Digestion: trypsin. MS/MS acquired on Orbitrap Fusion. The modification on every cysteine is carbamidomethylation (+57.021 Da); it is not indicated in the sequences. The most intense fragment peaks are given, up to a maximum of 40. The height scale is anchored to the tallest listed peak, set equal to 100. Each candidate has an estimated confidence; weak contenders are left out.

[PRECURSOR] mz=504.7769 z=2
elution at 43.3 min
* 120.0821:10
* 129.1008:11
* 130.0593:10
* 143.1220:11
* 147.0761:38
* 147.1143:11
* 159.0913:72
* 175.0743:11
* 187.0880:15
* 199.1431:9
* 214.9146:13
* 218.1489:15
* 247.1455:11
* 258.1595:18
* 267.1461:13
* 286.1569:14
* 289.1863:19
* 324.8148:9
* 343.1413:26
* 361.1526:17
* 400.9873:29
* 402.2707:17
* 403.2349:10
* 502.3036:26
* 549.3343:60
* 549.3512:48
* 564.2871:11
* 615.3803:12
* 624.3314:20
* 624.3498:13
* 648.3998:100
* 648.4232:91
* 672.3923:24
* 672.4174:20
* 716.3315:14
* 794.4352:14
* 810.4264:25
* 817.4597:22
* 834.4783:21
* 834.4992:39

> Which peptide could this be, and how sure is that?
SSWVFIAAK 99%

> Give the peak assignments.
y6 648.3998
imm W 159.0913
y5 549.3343
a2 147.0761
b3-H2O 343.1413
y7-NH3 817.4597
y7 834.4783
y3 289.1863
int(WV-CO) 258.1595
b3 361.1526
y4 402.2707
y2 218.1489
int(WV) 286.1569
int(VF) 247.1455
y1-H2O 129.1008
b2 175.0743
y1 147.1143
imm F 120.0821
int(FIAA) 403.2349

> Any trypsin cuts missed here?
No.